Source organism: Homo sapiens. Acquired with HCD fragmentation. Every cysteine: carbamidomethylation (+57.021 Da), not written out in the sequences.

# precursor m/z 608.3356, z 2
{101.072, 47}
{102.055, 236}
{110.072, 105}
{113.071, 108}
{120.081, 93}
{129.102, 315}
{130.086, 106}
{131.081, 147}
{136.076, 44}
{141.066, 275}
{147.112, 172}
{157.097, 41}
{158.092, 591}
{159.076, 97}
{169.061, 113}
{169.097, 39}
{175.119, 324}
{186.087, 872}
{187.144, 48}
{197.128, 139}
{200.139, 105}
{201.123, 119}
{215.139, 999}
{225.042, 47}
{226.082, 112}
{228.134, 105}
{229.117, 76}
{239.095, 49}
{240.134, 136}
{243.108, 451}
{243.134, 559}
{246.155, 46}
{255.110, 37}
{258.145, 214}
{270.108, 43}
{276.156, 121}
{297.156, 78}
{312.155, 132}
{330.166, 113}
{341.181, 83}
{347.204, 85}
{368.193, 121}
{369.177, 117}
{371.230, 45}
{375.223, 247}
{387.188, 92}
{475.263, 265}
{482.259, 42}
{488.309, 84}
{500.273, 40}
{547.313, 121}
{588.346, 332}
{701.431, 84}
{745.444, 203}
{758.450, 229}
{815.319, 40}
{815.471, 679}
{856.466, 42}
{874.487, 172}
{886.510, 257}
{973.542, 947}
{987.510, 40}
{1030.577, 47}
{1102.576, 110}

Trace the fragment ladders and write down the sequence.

Precursor at m/z 608.3356 and 2+, hence neutral mass 1214.657 Da.

y ladder, starting at 19.018 for water plus a proton, read from the C-terminus:
y1 175.119: +156.101 = R
y2 246.155: +71.036 = A
y3 347.204: +101.049 = T
y4 475.263: +128.059 = Q
y5 588.346: +113.083 = L/I
y6 701.431: +113.085 = L/I
y7 758.450: +57.019 = G
y8 815.471: +57.021 = G
y9 886.510: +71.039 = A
y10 973.542: +87.032 = S
y11 1102.576: +129.034 = E
Delta mass, final y ion to intact peptide (MH+): 113.09 = L/I

b fragments, read from the N-terminus, starting with one proton (1.007):
b2 243.134: +242.127 = tentatively E + L/I, or K + N, order unknown
b3 330.166: +87.032 = S

The match is the peptide LESAGGLIQTAR. Its calculated mass is 1214.662 Da. The steps do not tell L from I, so the letters chosen there are not shown by the ladders.

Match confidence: 99%
Peak identities:
- 101.072: immonium Q
- 102.055: immonium E
- 131.081: internal SA-CO
- 141.066: internal SA-H2O
- 158.092: y1-NH3
- 159.076: internal SA
- 175.119: y1
- 186.087: internal AGG
- 215.139: a2
- 228.134: internal GGL
- 243.134: b2
- 246.155: y2
- 312.155: b3-H2O
- 330.166: b3
- 347.204: y3
- 475.263: y4
- 588.346: y5
- 701.431: y6
- 758.450: y7
- 815.471: y8
- 886.510: y9
- 973.542: y10
- 1102.576: y11